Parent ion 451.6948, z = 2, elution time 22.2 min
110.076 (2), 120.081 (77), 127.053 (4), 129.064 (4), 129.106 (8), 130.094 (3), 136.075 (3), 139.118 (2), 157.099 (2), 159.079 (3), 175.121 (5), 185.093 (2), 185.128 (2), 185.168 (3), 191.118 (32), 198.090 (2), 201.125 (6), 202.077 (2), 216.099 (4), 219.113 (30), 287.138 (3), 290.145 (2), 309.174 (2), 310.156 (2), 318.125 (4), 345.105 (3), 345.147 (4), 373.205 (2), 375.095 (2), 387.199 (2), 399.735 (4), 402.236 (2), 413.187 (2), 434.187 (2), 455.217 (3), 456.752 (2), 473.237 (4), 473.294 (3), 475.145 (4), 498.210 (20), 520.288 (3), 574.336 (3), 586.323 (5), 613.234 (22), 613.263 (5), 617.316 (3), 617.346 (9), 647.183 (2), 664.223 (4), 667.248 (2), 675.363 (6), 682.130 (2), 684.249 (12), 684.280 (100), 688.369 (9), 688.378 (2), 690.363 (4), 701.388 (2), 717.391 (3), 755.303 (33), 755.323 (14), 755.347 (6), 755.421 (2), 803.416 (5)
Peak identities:
ion	m/z
F immonium	120.081
Y immonium	136.075
y1	175.121
a2	191.118
b2	219.113
b3	290.145
y2-NH3	318.125
y3	498.210
y4	613.234
y5-NH3	667.248
y5	684.280
y6	755.323
Best match: FAAN[Deamidated]YC[Carbamidomethyl]R, almost certain, 98%
Chemical formula: C39H55N11O12S; Share of listed intensity explained: 59%; Order not fixed by the main ion series: Y5-C6

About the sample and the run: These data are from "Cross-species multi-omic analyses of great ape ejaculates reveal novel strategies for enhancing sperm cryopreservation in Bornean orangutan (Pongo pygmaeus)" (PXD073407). The study covers Pan troglodytes and Pongo pygmaeus. The study asks why a chimpanzee sperm cryopreservation protocol works poorly for Bornean orangutans, comparing the ejaculates of the two species with lipidomics and proteomics. This proteomic dataset profiles sperm cells and seminal plasma from each species. Each sample was separated by SDS-PAGE and cut into four gel slices, which were analysed separately. Recorded for this sample: material: sperm cells. The digest was prepared with trypsin. Source instrument: Orbitrap Fusion.